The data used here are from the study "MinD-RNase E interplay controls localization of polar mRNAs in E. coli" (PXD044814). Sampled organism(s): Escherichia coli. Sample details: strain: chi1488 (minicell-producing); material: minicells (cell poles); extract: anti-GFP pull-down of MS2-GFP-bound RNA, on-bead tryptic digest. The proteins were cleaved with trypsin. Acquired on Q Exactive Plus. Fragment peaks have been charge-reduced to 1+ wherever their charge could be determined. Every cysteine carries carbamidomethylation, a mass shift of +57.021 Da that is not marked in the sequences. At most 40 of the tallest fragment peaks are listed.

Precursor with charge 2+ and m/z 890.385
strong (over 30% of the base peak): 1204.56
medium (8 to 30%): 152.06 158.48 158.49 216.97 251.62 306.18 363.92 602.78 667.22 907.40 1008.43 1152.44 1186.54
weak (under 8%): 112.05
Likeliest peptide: GMGESNPVTGNTCDNVK
Assignment confidence: 60%
Ion assignments: 602.78 [y11^2], 907.40 [y8], 1008.43 [y9], 1186.54 [y11-18], 1204.56 [y11]